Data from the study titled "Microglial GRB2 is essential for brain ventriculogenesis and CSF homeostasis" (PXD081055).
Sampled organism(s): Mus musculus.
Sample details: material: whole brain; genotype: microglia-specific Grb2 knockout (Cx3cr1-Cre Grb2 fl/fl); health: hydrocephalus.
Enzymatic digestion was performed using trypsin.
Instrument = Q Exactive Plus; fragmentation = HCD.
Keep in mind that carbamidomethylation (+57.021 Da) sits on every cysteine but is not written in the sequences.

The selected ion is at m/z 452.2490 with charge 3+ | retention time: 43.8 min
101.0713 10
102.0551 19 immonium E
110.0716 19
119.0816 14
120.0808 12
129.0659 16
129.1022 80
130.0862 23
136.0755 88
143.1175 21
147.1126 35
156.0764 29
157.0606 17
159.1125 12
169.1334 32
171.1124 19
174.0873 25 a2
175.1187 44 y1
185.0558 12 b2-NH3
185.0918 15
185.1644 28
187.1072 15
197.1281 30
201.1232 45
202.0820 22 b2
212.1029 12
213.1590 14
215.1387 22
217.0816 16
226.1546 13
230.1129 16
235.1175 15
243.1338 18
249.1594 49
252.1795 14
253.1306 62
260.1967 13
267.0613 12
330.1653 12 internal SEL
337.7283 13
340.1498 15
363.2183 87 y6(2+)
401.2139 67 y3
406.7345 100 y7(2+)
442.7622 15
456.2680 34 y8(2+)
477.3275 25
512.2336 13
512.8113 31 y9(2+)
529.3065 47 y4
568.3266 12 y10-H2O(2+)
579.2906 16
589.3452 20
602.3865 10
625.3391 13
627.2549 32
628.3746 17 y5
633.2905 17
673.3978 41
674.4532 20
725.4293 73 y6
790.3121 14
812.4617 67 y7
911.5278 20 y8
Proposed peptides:
1. NSELVSPVKPER (secure, 99%)
PTMs: none
Theoretical neutral mass: 1353.7252 Da
Explained intensity: 39%
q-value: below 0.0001
Protein's organism: Mus musculus
Neutral mass: 1353.725 Da